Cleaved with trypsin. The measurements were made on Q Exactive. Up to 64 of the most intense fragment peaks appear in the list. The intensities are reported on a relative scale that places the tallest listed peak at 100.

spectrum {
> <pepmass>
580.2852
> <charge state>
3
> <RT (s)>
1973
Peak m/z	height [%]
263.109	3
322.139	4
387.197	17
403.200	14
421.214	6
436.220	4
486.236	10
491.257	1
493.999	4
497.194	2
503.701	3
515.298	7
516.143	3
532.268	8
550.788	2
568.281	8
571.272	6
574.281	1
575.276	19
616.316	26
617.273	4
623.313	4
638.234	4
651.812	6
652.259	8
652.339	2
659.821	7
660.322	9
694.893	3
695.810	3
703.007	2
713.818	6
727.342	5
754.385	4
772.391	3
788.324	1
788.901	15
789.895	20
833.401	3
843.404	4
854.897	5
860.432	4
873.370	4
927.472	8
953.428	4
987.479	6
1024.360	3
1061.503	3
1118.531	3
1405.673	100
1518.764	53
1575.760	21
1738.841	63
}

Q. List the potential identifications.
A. YGISSMIQSQEKPDR, 99%

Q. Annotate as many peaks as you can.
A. 387.197 is y_3+ | 515.298 is y_4+ | 772.391 is y_6+ | 987.479 is y_8+ | 550.788 is y_9++ | 616.316 is y_10++ | 659.821 is y_11++ | 1405.673 is y_12+ | 1518.764 is y_13+ | 1575.760 is y_14+ | 421.214 is b_4+ | 754.385 is y_6-H2O+ | 403.200 is b_4-H2O+ | 574.281 is parent-H2O+++ | 1738.841 is parent+ | 660.322 is y_11++ isotope

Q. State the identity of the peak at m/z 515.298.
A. The ion at m/z 515.298 is y_4+, corresponding to the last 4 residues (KPDR), charge 1+.